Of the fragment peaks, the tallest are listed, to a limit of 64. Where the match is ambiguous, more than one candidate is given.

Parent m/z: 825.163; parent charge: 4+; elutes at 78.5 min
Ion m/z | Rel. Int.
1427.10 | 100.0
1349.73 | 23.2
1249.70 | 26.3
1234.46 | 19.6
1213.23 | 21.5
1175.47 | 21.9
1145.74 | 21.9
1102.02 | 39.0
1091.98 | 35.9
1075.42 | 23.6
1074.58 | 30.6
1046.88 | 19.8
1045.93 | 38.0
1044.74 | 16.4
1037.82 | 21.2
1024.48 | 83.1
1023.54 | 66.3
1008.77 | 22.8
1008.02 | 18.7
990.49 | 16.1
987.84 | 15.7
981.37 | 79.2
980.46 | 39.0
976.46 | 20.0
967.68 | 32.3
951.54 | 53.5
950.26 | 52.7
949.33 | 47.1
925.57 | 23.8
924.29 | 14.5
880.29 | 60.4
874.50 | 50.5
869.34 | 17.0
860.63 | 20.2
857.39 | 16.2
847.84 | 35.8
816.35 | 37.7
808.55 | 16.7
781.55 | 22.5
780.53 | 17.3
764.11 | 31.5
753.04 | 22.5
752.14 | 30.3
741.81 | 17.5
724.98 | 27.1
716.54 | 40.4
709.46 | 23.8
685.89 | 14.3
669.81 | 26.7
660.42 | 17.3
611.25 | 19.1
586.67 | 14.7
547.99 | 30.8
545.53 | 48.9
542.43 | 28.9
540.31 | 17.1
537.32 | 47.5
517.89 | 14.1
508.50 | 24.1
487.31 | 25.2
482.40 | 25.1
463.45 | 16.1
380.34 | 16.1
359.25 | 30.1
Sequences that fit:
1. LHEEEIQELQAQIQEQHVQIDVDVSKPD (very strong)
PTMs: none | Theoretical neutral mass: 3296.6161 Da | Explained intensity: 36% | Bonds covered: 13 of 27 | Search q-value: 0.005 | Source protein: Vimentin (VIM, P08670) | Residues: 237-264 | Measured neutral mass: 3296.623 Da | Specificity: one end was not made by the enzyme | Order taken from the database: L1-E3, E4-E8, L9-Q10, A11-Q12, E15-V18, Q19-I20, D21-V22, P27-D28
Fragment ions:
y3: 359.25
b3: 380.34
y14(3+): 537.32
y5: 545.53
y6: 660.42
b12(2+): 724.98
b13(2+): 781.55
y8-NH3: 857.39
y15(2+): 869.34
y8: 874.50
b22(3+): 880.29
y16(2+): 925.57
b24(3+): 951.54
b8-H2O: 990.49
b26(3+): 1023.54
b18(2+): 1091.98
y20(2+): 1145.74
b10: 1249.70
b24(2+): 1427.10

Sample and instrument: Sample from Homo sapiens. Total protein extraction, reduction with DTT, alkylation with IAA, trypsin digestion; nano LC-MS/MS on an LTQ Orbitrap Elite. Conditions of this sample: strain: HUVEC; material: cells. Proteolysis was carried out with trypsin. Recorded with CID fragmentation (instrument: LTQ Orbitrap Elite). Fragments were measured at unit resolution, so match them within 0.5 m/z.